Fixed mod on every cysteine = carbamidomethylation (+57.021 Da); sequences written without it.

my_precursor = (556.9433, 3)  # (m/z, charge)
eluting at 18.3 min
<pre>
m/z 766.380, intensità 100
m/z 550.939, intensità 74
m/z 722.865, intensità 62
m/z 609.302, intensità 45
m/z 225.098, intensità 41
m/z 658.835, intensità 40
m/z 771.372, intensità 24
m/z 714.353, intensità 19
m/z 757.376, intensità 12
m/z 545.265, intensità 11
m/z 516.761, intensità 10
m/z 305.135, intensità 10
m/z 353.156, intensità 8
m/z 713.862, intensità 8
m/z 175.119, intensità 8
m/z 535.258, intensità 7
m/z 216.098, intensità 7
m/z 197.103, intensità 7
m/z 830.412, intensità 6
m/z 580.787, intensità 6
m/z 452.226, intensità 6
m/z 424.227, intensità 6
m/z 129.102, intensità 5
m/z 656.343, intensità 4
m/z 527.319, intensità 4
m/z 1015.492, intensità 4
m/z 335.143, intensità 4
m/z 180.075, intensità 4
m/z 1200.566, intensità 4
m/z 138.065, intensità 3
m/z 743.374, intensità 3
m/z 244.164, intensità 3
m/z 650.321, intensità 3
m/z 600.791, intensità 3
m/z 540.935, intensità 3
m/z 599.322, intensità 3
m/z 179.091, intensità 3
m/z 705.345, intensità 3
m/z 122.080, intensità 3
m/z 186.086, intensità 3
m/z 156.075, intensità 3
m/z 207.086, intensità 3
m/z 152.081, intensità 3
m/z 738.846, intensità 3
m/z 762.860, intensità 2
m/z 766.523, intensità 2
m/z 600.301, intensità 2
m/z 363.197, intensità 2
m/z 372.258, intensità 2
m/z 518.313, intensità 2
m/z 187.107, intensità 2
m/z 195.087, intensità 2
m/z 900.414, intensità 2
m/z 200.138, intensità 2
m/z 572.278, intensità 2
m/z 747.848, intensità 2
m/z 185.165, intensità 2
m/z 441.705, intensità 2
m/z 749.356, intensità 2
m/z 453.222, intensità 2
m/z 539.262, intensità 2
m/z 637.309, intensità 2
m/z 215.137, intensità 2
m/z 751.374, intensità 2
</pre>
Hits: {"HSQVGQGQSSGPRTSR": "99%"}
Chemical formula: C65H109N27O25
Theoretical neutral mass: 1667.8088 Da
Precursor mass error: -0.4 ppm
Matched intensity: 81%
Bonds covered: 8 of 15
Protein match: Filaggrin (FLG, P20930)
Order not fixed by the main ion series: G7-R13, T14-S15
Fragment matches:
<pre>
m/z 766.380, intensità 100 y15^2
m/z 550.939, intensità 74 precursor-H2O^3
m/z 722.865, intensità 62 y14^2
m/z 609.302, intensità 45 y12^2
m/z 225.098, intensità 41 b2
m/z 658.835, intensità 40 y13^2
m/z 771.372, intensità 24 unassigned
m/z 714.353, intensità 19 y14-NH3^2
m/z 757.376, intensità 12 y15-H2O^2
m/z 545.265, intensità 11 unassigned
m/z 516.761, intensità 10 y10^2
m/z 305.135, intensità 10 unassigned
m/z 353.156, intensità 8 b3
m/z 713.862, intensità 8 y14-H2O^2
m/z 175.119, intensità 8 y1
m/z 535.258, intensità 7 unassigned
m/z 216.098, intensità 7 internal SQ
m/z 197.103, intensità 7 a2
m/z 830.412, intensità 6 y8-NH3
m/z 580.787, intensità 6 y11^2
m/z 452.226, intensità 6 b4
m/z 424.227, intensità 6 a4
m/z 129.102, intensità 5 unassigned
m/z 656.343, intensità 4 y6-NH3
m/z 527.319, intensità 4 unassigned
m/z 1015.492, intensità 4 y10-NH3
m/z 335.143, intensità 4 b3-H2O
m/z 180.075, intensità 4 unassigned
m/z 1200.566, intensità 4 y12-NH3
m/z 138.065, intensità 3 unassigned
m/z 743.374, intensità 3 y7-NH3
m/z 244.164, intensità 3 unassigned
m/z 650.321, intensità 3 y13-NH3^2
m/z 600.791, intensità 3 y12-NH3^2
m/z 540.935, intensità 3 unassigned
m/z 599.322, intensità 3 y5-NH3
m/z 179.091, intensità 3 unassigned
m/z 705.345, intensità 3 unassigned
m/z 122.080, intensità 3 unassigned
m/z 186.086, intensità 3 internal GQ
m/z 156.075, intensità 3 unassigned
m/z 207.086, intensità 3 b2-H2O
m/z 152.081, intensità 3 unassigned
m/z 738.846, intensità 3 b15-H2O^2
m/z 762.860, intensità 2 unassigned
m/z 766.523, intensità 2 unassigned
m/z 600.301, intensità 2 y12-H2O^2
m/z 363.197, intensità 2 y3
m/z 372.258, intensità 2 unassigned
m/z 518.313, intensità 2 unassigned
m/z 187.107, intensità 2 unassigned
m/z 195.087, intensità 2 unassigned
m/z 900.414, intensità 2 unassigned
m/z 200.138, intensità 2 unassigned
m/z 572.278, intensità 2 y11-NH3^2
m/z 747.848, intensità 2 b15^2
m/z 185.165, intensità 2 unassigned
m/z 441.705, intensità 2 unassigned
m/z 749.356, intensità 2 unassigned
m/z 453.222, intensità 2 unassigned
m/z 539.262, intensità 2 unassigned
m/z 637.309, intensità 2 b6
m/z 215.137, intensità 2 unassigned
m/z 751.374, intensità 2 unassigned
</pre>

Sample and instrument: The sample originates from Homo sapiens. The sample: material: healthy skin; clinical group: healthy volunteer. enzyme=trypsin. These are HCD spectra acquired on Q Exactive.